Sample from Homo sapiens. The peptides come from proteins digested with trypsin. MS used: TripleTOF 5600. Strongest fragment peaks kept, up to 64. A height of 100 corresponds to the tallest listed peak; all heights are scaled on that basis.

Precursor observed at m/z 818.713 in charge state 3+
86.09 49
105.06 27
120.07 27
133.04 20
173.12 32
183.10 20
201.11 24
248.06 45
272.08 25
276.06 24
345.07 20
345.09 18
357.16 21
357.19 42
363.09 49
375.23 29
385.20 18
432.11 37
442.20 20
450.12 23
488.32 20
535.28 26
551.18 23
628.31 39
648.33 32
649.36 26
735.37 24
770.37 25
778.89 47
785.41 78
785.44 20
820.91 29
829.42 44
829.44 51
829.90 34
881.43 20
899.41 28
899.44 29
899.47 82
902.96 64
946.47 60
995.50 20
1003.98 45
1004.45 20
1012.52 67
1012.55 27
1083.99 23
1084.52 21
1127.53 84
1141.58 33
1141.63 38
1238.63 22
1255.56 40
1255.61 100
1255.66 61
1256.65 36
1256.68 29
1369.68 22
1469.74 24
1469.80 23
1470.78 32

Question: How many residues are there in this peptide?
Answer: Number of residues: 21.

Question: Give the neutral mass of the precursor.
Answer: Using (m/z − 1.00728) × 3, the mass is 2453.117 Da.

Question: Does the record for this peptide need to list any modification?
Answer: Yes, as follows: carbamidomethylation on C4 and carbamidomethylation on C17.

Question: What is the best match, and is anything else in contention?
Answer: {"LSSC(+57.02)DSFTSTINELNHC(+57.02)LSLR": "99%"}

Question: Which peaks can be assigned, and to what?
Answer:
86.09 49 none
105.06 27 none
120.07 27 none
133.04 20 none
173.12 32 none
183.10 20 none
201.11 24 none
248.06 45 none
272.08 25 none
276.06 24 none
345.07 20 none
345.09 18 none
357.16 21 none
357.19 42 none
363.09 49 none
375.23 29 y3
385.20 18 none
432.11 37 none
442.20 20 none
450.12 23 none
488.32 20 y4
535.28 26 none
551.18 23 none
628.31 39 y10²⁺
648.33 32 none
649.36 26 none
735.37 24 y12²⁺
770.37 25 y13-NH3²⁺
778.89 47 y13²⁺
785.41 78 y6
785.44 20 none
820.91 29 y14-NH3²⁺
829.42 44 y14²⁺
829.44 51 none
829.90 34 none
881.43 20 y7-H2O
899.41 28 none
899.44 29 y7
899.47 82 none
902.96 64 y15²⁺
946.47 60 y16²⁺
995.50 20 y8-NH3
1003.98 45 y17²⁺
1004.45 20 none
1012.52 67 y8
1012.55 27 none
1083.99 23 b19²⁺
1084.52 21 none
1127.53 84 y19²⁺
1141.58 33 y9
1141.63 38 none
1238.63 22 none
1255.56 40 none
1255.61 100 y10
1255.66 61 none
1256.65 36 none
1256.68 29 none
1369.68 22 none
1469.74 24 y12
1469.80 23 none
1470.78 32 none

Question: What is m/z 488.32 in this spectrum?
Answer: m/z 488.32, ion y4, the last 4 residues (LSLR), charge 1+.

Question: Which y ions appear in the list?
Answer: y3, y4, y6, y7, y8, y9, y10, y12, y13, y14, y15, y16, y17 and y19.

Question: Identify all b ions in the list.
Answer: b19.